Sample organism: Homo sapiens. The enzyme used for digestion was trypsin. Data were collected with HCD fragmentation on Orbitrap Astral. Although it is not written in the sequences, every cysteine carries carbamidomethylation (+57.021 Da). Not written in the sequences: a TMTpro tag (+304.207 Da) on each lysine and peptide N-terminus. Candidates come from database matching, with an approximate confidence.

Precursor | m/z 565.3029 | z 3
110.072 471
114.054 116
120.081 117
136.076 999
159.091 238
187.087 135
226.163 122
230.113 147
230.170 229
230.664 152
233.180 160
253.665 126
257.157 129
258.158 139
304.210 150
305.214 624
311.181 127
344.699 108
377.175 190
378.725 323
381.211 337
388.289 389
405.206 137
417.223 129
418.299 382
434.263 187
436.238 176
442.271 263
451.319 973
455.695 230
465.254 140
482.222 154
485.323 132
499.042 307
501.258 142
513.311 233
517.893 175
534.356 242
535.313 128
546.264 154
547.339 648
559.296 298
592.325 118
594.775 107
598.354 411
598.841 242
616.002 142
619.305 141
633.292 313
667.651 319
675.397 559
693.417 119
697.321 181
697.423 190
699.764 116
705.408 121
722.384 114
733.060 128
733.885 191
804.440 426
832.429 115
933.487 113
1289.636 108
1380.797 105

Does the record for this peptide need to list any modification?
Yes (oxidation on M7).

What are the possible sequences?
LEQEEYM[Oxidation]K, probability 0.99

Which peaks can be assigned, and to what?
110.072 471 unassigned
114.054 116 unassigned
120.081 117 unassigned
136.076 999 imm Y
159.091 238 unassigned
187.087 135 unassigned
226.163 122 y1(2+)
230.113 147 unassigned
230.170 229 unassigned
230.664 152 unassigned
233.180 160 unassigned
253.665 126 unassigned
257.157 129 unassigned
258.158 139 unassigned
304.210 150 unassigned
305.214 624 tag ion
311.181 127 unassigned
344.699 108 unassigned
377.175 190 unassigned
378.725 323 unassigned
381.211 337 y3(2+)
388.289 389 unassigned
405.206 137 unassigned
417.223 129 unassigned
418.299 382 b1
434.263 187 unassigned
436.238 176 unassigned
442.271 263 unassigned
451.319 973 y1
455.695 230 unassigned
465.254 140 unassigned
482.222 154 unassigned
485.323 132 unassigned
499.042 307 unassigned
501.258 142 unassigned
513.311 233 unassigned
517.893 175 unassigned
534.356 242 y2-CH4SO
535.313 128 unassigned
546.264 154 unassigned
547.339 648 b2
559.296 298 precursor-H2O(3+)
592.325 118 unassigned
594.775 107 unassigned
598.354 411 y2
598.841 242 unassigned
616.002 142 unassigned
619.305 141 unassigned
633.292 313 unassigned
667.651 319 unassigned
675.397 559 b3
693.417 119 unassigned
697.321 181 unassigned
697.423 190 y3-CH4SO
699.764 116 unassigned
705.408 121 unassigned
722.384 114 unassigned
733.060 128 unassigned
733.885 191 unassigned
804.440 426 b4
832.429 115 unassigned
933.487 113 b5
1289.636 108 unassigned
1380.797 105 unassigned

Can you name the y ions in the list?
y1, y2 and y3.

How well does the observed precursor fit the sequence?
Using the theoretical m/z of 565.3036, one obtains an error of -1.2 ppm.

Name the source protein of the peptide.
Unconventional myosin-Va (MYO5A, Q9Y4I1), residues 472 to 479 (shared; other genes: 2).